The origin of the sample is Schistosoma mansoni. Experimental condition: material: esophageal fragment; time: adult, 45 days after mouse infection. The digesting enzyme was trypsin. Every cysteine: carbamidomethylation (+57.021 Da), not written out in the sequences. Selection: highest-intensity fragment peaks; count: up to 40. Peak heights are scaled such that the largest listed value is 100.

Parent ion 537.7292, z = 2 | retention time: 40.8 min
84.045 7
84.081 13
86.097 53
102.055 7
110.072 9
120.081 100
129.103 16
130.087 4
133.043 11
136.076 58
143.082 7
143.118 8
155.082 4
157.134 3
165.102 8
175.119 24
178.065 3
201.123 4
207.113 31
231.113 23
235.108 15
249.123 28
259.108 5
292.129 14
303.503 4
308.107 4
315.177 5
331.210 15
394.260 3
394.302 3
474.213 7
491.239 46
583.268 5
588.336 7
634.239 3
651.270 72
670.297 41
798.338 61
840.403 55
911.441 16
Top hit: EFFCCGVR
Confidence in the match: 99%
Modified residues: only the fixed ones
Intensity explained: 49%
Bond coverage: 5 of 7
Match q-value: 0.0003
Taxon: Schistosoma mansoni
Precursor neutral mass: 1073.444 Da
Residues the ladder does not order: E1-F2, G6-V7
Peak assignments:
84.045 7 imm. E-H2O
84.081 13 unknown
86.097 53 unknown
102.055 7 a1+
110.072 9 unknown
120.081 100 imm. F
129.103 16 unknown
130.087 4 unknown
133.043 11 imm. C(cam)
136.076 58 unknown
143.082 7 unknown
143.118 8 unknown
155.082 4 unknown
157.134 3 unknown
165.102 8 unknown
175.119 24 y1+
178.065 3 unknown
201.123 4 unknown
207.113 31 unknown
231.113 23 unknown
235.108 15 unknown
249.123 28 a2+
259.108 5 b2-H2O+
292.129 14 unknown
303.503 4 unknown
308.107 4 internal-FC
315.177 5 unknown
331.210 15 y3+
394.260 3 unknown
394.302 3 unknown
474.213 7 y4-NH3+
491.239 46 y4+
583.268 5 unknown
588.336 7 unknown
634.239 3 y5-NH3+
651.270 72 y5+
670.297 41 unknown
798.338 61 y6+
840.403 55 unknown
911.441 16 unknown
Likely also present: YAGISTCFR, charge 2, m/z 537.76; its peaks: b2+ 235.108, b3+ 292.129, y4+ 583.268, y5+ 670.297, y7+ 840.403, y8+ 911.441